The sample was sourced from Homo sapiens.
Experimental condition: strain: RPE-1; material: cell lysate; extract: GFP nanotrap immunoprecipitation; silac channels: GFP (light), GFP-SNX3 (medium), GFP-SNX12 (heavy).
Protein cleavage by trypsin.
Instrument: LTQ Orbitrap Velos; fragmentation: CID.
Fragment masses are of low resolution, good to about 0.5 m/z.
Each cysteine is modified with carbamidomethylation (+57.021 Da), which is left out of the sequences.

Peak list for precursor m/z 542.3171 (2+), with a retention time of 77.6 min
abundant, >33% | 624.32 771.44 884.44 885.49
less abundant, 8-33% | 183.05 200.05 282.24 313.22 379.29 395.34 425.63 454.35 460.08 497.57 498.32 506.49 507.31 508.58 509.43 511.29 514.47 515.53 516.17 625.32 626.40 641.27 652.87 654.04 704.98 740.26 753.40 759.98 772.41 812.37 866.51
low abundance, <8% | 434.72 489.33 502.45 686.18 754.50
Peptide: AQLFTQITR[Label:13C(6)], 0.99
Calculated mass: 1082.6180 Da; Error: +1.5 ppm; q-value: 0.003; Taxon: Homo sapiens; Residues the ladder does not order: A1-Q2, T5-Q6, T8-R9
Ion assignments: 282.24: y2; 395.34: y3; 624.32: y5; 771.44: y6; 884.44: y7; 200.05: b2; 313.22: b3; 753.40: y6-18; 866.51: y7-18; 183.05: b2-17; 625.32: y5 iso1; 772.41: y6 iso1; 885.49: y7 iso1